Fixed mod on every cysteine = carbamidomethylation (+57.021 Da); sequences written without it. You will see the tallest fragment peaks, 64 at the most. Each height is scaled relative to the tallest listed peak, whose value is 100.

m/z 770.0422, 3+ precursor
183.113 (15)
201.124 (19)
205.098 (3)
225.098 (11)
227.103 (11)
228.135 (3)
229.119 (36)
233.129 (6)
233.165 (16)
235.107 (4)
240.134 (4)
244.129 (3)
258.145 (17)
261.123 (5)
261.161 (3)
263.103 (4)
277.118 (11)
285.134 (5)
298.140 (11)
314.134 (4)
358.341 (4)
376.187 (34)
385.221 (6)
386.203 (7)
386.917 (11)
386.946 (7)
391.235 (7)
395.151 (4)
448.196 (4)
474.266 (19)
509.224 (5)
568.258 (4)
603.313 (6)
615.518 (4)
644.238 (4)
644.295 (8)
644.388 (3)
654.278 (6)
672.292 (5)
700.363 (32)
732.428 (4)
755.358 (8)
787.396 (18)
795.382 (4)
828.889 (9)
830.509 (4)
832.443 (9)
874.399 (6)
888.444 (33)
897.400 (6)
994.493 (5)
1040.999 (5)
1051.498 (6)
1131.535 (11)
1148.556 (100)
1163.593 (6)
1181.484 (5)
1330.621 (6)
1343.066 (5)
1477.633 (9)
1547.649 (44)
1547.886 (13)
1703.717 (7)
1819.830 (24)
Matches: {"LDFLYFHSHPYTSPEAQQK": 0.99}
PTMs: none; Elemental formula: C108H150N26O31; Monoisotopic mass: 2307.0960 Da; Error: +3.8 ppm; Explained intensity: 66%; Bonds covered: 12 of 18; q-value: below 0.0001
Explained peaks:
201.12 a2
225.10 internal-HS
227.10 internal-PE
229.12 b2
233.13 internal-PY-CO
233.17 internal-FL-CO
235.11 internal-DF-CO
258.15 y2-NH3
261.12 internal-PY
261.16 internal-FL
263.10 internal-DF
285.13 internal-FH
298.14 internal-PEA
314.13 internal-SPE
376.19 b3
385.22 y3-H2O
386.20 y3-NH3
448.20 internal-YFH
474.27 y4
509.22 internal-FHSH
603.31 y5
700.36 y6
755.36 y13++
787.40 y7
828.89 y14++
888.44 y8
1051.50 y9
1131.54 y10-NH3
1148.56 y10
1819.83 y15

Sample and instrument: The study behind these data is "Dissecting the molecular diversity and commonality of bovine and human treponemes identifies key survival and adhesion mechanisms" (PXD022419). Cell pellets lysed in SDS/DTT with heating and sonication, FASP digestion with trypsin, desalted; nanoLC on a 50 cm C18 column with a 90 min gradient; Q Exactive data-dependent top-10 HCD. Sample details: organism: Treponema phagedenis; material: cell pellet. Proteins were digested with trypsin. Instrument used: Q Exactive.